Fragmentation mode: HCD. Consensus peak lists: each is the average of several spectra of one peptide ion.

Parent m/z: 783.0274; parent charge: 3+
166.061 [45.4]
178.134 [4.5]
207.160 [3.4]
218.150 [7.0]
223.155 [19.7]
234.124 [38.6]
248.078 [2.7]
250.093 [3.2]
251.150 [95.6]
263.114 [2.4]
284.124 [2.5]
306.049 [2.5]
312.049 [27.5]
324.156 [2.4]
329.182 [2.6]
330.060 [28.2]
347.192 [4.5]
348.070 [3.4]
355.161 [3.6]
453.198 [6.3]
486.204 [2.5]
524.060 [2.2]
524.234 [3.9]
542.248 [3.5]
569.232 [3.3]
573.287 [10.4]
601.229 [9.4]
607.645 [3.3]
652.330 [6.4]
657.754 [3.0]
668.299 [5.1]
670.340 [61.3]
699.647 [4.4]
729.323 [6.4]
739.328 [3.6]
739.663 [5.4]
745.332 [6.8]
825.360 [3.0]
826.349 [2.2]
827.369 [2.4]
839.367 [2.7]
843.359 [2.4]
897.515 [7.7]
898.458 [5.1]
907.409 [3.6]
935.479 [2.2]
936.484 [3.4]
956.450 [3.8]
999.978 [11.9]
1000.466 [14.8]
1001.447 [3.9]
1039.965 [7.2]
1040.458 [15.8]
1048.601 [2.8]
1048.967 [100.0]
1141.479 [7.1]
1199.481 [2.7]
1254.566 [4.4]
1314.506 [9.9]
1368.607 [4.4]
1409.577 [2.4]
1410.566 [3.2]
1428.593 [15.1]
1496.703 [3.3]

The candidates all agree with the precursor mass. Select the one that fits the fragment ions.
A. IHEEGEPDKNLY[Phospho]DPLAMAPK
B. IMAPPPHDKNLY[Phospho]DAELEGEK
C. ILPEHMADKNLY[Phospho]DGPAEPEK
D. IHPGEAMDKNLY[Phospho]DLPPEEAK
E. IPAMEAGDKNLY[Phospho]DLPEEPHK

Option D, IHPGEAMDKNLY[Phospho]DLPPEEAK.

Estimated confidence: 0.99
Peaks accounted for:
218.150  y2
347.192  y3
573.287  y5
670.340  y6
898.458  y8
1141.479  y9
1254.566  y10
1368.607  y11
1496.703  y12
907.409  y15^2
1048.967  y18^2
699.647  y18^3
745.332  y19^3
251.150  b2
839.367  b14^2
329.182  y3-H2O
652.330  y6-H2O
1039.965  y18-H2O^2
1040.458  y18-NH3^2
223.155  a2
284.124  int(PGE)
324.156  int(PPE)
355.161  int(PGEA)
453.198  int(PPEE)
486.204  int(PGEAM)
524.234  int(PPEEA)
601.229  int(PGEAMD)